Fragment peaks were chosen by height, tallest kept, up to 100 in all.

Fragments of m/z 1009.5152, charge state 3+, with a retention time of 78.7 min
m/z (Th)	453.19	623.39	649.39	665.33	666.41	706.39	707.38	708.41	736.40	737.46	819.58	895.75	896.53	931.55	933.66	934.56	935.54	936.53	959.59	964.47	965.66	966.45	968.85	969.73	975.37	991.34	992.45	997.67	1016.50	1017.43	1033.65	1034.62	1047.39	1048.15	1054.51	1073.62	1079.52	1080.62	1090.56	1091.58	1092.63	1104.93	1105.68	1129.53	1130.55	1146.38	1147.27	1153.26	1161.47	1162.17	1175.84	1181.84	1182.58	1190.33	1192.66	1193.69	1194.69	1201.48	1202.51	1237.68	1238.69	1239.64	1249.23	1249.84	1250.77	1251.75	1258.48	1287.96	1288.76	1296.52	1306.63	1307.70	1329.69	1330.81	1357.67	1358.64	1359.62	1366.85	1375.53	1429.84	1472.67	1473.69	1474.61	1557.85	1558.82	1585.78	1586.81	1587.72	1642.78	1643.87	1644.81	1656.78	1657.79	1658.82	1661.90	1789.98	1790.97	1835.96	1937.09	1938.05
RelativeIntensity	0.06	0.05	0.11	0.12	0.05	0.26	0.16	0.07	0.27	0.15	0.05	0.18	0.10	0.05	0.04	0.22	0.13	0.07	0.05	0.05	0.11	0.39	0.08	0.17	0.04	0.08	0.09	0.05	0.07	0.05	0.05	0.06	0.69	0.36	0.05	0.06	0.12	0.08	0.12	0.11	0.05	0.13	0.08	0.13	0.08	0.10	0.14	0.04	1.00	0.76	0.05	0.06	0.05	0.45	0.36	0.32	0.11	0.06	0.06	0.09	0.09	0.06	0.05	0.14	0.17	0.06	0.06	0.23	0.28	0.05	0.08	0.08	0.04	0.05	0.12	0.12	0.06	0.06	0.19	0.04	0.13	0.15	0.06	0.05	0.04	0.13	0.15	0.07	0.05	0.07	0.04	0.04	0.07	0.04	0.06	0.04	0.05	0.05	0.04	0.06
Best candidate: LPIIDIAPMDIGGPEQEFGVDIGPVC(+71.04)FL (confidence 70%) / none of these (confidence 30%)
Measured neutral mass: 3025.524 Da
Fragment annotation:
- 453.19: y3
- 649.39: y5
- 665.33: b6
- 666.41: b6 13C
- 706.39: y6
- 736.40: b7
- 737.46: b7 13C
- 819.58: y7
- 895.75: b17 2+
- 934.56: y8
- 935.54: y8 13C
- 964.47: b9
- 968.85: b18 2+
- 997.67: b19 2+
- 1033.65: y9
- 1047.39: b20 2+
- 1079.52: b10
- 1080.62: b10 13C
- 1090.56: y10
- 1104.93: b21 2+
- 1161.47: b22 2+
- 1192.66: b11
- 1193.69: b11 13C
- 1237.68: y11
- 1249.84: b12
- 1287.96: b25 2+
- 1288.76: b13-H2O
- 1306.63: b13
- 1307.70: b13 13C
- 1366.85: y12
- 1643.87: b16-NH3
- 1644.81: b16-NH3 13C
- 1789.98: b17
- 1790.97: b17 13C
- 1937.09: b18

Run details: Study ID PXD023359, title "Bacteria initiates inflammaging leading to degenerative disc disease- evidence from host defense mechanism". In terms of species, the sample is from Homo sapiens. The sample: clinical group: herniated disc. The digesting enzyme was trypsin. Acquisition details: instrument LTQ Orbitrap Velos, fragmentation CID. Fragment m/z values are accurate only to about 0.5.